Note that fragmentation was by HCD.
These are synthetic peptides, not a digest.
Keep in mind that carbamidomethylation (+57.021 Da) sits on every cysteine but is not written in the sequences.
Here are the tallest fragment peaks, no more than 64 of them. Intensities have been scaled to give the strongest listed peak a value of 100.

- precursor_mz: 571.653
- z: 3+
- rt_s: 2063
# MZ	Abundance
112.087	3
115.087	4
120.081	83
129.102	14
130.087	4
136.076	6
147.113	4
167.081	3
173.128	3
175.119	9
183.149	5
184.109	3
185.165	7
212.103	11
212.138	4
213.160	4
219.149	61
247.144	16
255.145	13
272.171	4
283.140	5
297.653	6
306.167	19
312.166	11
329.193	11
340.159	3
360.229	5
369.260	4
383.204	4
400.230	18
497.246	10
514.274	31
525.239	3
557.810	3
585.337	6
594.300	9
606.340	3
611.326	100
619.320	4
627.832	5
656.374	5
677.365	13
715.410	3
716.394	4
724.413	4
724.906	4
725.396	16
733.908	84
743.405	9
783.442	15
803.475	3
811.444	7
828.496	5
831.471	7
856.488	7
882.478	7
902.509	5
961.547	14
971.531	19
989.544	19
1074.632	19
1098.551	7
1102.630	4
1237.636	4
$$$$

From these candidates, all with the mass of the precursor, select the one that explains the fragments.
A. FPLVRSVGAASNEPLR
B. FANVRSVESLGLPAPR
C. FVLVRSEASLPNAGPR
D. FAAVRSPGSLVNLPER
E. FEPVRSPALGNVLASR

C; FVLVRSEASLPNAGPR.

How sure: 99%
Fragment assignments: 611.326 y6, 733.908 y14++, 120.081 Imm-F, 219.149 a2, 514.274 y5, 306.167 y6++, 971.531 b9-H2O, 989.544 b9, 1074.632 a10, 400.230 y4, 247.144 b2, 725.396 y14-NH3++, 783.442 y15++, 961.547 a9, 255.145 y2-NH3, 677.365 y13++, 312.166 y3-NH3, 212.103 internal-PN, 329.193 y3, 497.246 y5-NH3, 175.119 y1, 594.300 y6-NH3, 1098.551 y11, 185.165 internal-VL-CO, 811.444 y8, 882.478 y9, 831.471 b7, 297.653 y6-NH3++, 283.140 internal-PNA, 902.509 b8, 360.229 b3, 627.832 y12++, 383.204 y4-NH3, 213.160 internal-VL, 1102.630 b10, 724.413 y7, 724.906 y14-H2O++, 1237.636 y12-NH3, 619.320 y12-NH3++, 369.260 internal-LVR, 272.171 y2, 340.159 internal-PNAG, 803.475 a7, 112.087 Imm-R-NH3, 184.109 internal-PN-CO